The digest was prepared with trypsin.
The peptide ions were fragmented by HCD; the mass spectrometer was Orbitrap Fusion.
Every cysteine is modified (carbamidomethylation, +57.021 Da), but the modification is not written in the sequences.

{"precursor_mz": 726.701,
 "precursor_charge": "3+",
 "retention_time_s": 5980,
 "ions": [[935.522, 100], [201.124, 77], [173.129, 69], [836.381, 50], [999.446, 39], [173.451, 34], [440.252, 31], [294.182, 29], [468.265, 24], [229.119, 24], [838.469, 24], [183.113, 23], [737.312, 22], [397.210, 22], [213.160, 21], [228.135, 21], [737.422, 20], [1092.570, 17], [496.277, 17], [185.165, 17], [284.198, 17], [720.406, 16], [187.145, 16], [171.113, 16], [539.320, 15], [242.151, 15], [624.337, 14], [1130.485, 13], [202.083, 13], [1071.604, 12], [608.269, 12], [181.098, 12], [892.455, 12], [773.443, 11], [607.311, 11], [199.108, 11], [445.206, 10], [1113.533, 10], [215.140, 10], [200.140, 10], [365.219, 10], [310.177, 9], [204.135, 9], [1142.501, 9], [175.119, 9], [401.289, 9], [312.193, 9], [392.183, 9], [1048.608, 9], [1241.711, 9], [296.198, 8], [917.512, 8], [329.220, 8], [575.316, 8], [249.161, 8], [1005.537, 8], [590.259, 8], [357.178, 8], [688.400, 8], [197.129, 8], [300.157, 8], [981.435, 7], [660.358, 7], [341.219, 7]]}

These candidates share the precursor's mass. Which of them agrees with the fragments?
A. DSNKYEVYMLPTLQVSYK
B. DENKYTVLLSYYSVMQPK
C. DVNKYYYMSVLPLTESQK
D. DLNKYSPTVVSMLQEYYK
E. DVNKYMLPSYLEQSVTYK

Candidate A, DSNKYEVYMLPTLQVSYK.

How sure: 99%
Ions assigned: 310.177 y2; 397.210 y3; 199.108 y3²⁺; 496.277 y4; 624.337 y5; 737.422 y6; 838.469 y7; 935.522 y8; 468.265 y8²⁺; 1048.608 y9; 445.206 b4; 608.269 b5; 737.312 b6; 836.381 b7; 999.446 b8; 1130.485 b9; 607.311 y5-NH3; 917.512 y8-H2O; 590.259 b5-H2O; 981.435 b8-H2O; 294.182 internal-LPT-H2O; 312.193 internal-LPT; 341.219 internal-LQV; 392.183 internal-YEV; 440.252 internal-PTLQ; 539.320 internal-PTLQV